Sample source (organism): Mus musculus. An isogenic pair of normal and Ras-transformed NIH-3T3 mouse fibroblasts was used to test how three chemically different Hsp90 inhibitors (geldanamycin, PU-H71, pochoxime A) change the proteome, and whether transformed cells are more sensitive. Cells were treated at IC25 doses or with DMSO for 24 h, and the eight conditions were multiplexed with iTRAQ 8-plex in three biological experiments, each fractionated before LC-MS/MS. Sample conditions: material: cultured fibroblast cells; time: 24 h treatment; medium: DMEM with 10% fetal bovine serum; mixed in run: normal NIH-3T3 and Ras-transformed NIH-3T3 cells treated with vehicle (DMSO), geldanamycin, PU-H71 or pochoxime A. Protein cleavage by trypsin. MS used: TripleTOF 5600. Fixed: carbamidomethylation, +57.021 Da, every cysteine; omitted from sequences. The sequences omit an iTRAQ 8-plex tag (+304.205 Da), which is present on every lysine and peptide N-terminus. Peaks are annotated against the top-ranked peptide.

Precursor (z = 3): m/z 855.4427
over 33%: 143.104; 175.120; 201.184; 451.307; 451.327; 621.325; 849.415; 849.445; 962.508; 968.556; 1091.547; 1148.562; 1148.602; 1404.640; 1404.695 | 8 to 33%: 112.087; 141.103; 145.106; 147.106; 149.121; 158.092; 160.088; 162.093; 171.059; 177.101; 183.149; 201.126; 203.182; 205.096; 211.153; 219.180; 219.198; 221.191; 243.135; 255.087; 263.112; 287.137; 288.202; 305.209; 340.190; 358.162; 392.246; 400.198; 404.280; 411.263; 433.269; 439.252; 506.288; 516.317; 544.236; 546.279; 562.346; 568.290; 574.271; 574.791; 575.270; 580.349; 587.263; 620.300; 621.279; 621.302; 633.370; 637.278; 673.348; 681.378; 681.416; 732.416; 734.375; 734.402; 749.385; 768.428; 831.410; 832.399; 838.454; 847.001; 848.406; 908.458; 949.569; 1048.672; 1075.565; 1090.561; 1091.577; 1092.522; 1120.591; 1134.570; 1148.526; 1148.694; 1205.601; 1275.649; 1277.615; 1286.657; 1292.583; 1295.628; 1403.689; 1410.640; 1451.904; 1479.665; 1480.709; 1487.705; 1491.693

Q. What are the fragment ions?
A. 451.33 y1+ +K, 681.42 y3+ +TE, 768.43 y4+ +S, 968.56 y6+ +IS, 392.25 b1+ +S, 506.29 b2+ +N, 621.33 b3+ +D, 734.40 b4+ +I, 849.42 b5+ +D, 962.51 b6+ +L, 1091.55 b7+ +E, 1148.56 b8+ +G, 1295.63 b9+ +F, 562.35 y2-H2O+, 838.45 y5-NH3+, 831.41 b5-H2O+, 832.40 b5-NH3+, 1277.62 b9-H2O+, 1479.67 b11-H2O+, 849.45 precursor-H2O+++, 358.16 DLE internal

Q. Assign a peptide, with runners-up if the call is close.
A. SNDIDLEGFDSVISSTEK 0.99

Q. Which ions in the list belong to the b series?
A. b1, b2, b3, b4, b5, b6, b7, b8 and b9.

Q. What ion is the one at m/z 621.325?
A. The signal at m/z 621.325 is annotated b3+: the first 3 residues (SND), charge 1+.